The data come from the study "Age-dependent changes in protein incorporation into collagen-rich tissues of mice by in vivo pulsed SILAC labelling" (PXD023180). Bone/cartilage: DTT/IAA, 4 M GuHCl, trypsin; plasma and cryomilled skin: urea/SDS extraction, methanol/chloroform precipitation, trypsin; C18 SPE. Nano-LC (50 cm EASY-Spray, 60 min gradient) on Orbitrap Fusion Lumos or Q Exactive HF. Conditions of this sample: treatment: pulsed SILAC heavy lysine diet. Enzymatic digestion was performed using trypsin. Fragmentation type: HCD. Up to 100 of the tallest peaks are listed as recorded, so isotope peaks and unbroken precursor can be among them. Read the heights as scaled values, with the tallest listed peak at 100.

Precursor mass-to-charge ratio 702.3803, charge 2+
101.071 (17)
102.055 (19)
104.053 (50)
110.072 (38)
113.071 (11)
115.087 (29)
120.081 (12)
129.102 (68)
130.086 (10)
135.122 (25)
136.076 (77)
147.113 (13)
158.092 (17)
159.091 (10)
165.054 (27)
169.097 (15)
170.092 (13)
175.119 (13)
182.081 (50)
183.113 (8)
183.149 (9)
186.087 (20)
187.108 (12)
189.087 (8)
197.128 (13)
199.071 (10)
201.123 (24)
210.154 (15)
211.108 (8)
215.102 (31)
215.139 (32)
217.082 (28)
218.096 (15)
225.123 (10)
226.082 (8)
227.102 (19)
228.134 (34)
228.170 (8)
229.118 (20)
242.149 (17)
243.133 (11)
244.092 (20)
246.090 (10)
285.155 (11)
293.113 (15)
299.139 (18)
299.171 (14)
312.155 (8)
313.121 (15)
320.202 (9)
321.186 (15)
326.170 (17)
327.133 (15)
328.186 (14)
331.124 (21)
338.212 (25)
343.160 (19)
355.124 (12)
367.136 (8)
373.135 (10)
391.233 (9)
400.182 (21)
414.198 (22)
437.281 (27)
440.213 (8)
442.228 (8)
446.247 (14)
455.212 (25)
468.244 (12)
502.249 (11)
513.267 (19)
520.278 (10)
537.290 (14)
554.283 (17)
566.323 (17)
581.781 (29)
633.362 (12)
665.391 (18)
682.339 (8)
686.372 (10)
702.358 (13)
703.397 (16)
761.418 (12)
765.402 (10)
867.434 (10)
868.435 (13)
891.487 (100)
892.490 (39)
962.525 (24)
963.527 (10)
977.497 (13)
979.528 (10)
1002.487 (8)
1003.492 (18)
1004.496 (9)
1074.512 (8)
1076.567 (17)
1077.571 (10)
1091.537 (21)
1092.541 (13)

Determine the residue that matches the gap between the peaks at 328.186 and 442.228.
The separation is 114.042, consistent with asparagine (N) at residue mass 114.043.

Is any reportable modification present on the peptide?
Yes. What should be reported: a heavy SILAC label on K13.

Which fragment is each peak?
  891.487 y8
  892.490 y8 iso1
  215.102 b2
  437.281 y4
  338.212 y3
  455.212 internal PEVE
  135.122 y1-H2O
  962.525 y9
  414.198 internal DINA
  102.055 E immonium
  513.267 b5
  343.160 internal DIN
  665.391 y6
  101.071 Q immonium
  326.170 internal PEV
  566.323 y5
  1076.567 y10
  554.283 internal PEVEV
  210.154 y2
  321.186 y3-NH3
  446.247 y8²⁺
  328.186 b3
  299.171 internal INA
  187.108 a2
  285.155 internal VQG
  1077.571 y10 iso1
  963.527 y9 iso1
  320.202 y3-H2O
  442.228 b4
  682.339 internal PEVEVQ

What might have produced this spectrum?
VDINAPEVEVQGK[Label:13C(6)] - 99%

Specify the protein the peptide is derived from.
AHNAK nucleoprotein (Ahnak, E9Q616), residues 3113 to 3125.